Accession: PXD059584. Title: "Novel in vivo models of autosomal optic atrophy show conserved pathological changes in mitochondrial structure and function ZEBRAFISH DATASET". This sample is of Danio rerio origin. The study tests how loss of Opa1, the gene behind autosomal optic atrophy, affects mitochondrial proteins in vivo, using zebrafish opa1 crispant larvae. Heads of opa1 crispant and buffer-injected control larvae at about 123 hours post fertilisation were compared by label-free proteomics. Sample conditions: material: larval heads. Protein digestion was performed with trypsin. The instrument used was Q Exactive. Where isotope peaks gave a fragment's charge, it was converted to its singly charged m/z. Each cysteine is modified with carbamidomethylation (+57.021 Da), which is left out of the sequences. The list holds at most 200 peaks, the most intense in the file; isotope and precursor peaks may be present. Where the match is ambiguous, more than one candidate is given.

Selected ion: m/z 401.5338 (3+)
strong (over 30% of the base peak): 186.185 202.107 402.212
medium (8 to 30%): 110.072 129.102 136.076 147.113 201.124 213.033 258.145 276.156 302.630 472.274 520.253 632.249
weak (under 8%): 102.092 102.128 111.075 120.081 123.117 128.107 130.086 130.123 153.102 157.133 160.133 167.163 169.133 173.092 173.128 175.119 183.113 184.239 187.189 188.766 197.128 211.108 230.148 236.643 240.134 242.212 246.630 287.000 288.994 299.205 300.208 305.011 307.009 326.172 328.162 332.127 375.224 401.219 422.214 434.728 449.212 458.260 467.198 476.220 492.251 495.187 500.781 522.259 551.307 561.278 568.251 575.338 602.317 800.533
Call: PM(+15.99)SYHVPVEK
Estimated probability: 80%
Other candidates: P(+15.99)MSYHVPVEK, probability 20%
Too few site-determining ions to place the modification firmly.
Observed mass: 1201.580 Da
Interpreted peaks (best match): 110.07 (immonium H); 111.08 (immonium H M+1); 129.10 (y1-H2O); 130.09 (y1-NH3); 136.08 (immonium Y); 147.11 (y1); 236.64 (y4++); 258.15 (y2-H2O); 276.16 (y2); 326.17 (int. PVE); 332.13 (b3); 375.22 (y3); 467.20 (a4); 472.27 (y4); 495.19 (b4); 568.25 (b5-CH4SO); 632.25 (b5)